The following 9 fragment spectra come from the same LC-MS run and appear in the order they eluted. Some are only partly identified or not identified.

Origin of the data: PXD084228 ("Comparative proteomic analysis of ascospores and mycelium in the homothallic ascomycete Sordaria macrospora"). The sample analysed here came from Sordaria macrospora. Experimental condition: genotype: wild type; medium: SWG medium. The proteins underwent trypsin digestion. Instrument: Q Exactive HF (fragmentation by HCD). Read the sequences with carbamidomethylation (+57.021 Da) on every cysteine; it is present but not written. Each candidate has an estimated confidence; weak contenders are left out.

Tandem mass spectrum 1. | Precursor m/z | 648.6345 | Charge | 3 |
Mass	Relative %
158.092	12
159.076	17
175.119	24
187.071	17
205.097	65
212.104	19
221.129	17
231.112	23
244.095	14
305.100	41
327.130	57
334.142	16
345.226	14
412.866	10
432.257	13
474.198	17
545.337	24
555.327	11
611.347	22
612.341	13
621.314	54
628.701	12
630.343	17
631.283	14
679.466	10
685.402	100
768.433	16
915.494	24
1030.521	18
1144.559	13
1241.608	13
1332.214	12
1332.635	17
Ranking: not identified
Precursor neutral mass: 1942.882 Da

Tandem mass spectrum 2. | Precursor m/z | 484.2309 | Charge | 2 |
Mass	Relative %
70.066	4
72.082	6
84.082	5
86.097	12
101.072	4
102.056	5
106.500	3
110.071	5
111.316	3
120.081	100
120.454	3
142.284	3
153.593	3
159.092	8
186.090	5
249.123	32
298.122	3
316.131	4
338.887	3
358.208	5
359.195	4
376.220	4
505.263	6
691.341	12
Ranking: unknown
Precursor neutral mass: 966.447 Da

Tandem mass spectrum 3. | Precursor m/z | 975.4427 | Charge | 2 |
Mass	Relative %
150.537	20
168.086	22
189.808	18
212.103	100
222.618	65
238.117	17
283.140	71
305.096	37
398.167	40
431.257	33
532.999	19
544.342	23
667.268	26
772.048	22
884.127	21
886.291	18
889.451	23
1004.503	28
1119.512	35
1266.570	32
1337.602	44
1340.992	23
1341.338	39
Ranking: no confident match
Precursor neutral mass: 1948.871 Da

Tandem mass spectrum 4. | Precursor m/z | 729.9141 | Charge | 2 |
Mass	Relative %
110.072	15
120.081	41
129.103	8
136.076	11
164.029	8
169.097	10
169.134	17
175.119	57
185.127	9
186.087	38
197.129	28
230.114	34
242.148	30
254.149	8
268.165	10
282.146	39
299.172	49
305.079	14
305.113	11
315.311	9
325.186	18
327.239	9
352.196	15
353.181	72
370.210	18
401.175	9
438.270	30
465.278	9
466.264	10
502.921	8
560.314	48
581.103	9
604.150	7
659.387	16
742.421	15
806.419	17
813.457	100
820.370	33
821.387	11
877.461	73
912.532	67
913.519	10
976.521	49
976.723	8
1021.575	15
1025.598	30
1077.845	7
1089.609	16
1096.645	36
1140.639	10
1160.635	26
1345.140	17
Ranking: no confident match
Precursor neutral mass: 1457.814 Da

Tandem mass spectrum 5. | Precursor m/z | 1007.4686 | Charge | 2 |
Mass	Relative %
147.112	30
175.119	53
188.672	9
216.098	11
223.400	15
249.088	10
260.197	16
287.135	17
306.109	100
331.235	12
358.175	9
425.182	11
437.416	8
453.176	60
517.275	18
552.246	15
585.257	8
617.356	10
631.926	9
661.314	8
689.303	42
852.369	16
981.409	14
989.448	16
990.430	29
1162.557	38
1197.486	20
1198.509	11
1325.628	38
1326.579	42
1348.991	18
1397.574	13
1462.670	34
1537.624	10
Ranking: not identified
Precursor neutral mass: 2012.923 Da

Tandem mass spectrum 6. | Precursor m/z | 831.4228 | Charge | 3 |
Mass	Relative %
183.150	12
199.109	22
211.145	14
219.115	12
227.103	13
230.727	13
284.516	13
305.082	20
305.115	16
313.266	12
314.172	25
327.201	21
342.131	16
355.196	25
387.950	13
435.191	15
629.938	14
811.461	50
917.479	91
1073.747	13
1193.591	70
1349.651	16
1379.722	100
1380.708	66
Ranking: not identified
Precursor neutral mass: 2491.247 Da

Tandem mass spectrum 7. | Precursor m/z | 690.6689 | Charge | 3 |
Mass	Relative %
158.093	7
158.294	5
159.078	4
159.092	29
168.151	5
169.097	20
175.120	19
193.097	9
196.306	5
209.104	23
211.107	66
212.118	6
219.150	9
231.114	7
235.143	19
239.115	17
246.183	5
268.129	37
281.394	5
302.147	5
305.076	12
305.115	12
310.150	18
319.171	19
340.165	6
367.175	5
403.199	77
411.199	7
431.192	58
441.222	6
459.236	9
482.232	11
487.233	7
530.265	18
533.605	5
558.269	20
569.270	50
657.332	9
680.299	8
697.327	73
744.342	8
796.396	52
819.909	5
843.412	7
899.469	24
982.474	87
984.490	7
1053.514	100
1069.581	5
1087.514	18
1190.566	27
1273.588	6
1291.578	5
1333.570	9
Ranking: no peptide assigned
Precursor neutral mass: 2068.985 Da

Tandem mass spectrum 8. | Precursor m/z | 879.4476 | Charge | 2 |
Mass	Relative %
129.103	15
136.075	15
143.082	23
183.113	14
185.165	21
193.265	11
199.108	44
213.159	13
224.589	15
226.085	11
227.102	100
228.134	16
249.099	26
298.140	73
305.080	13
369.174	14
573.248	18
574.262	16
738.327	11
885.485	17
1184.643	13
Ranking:
1. [Gln->pyro-Glu]-QHPDLDAISPLAWGVR	0.55
2. something else	0.45
Precursor neutral mass: 1756.881 Da
Peak assignments: {"249.099": "b2", "574.262": "b5", "885.485": "y8", "1184.643": "y11"}

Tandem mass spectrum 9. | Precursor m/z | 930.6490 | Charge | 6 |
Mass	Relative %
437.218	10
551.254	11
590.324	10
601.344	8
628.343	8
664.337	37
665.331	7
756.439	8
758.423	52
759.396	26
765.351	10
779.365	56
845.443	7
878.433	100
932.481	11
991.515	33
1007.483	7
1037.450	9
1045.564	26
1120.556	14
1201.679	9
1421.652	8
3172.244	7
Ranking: no confident match
Precursor neutral mass: 5577.850 Da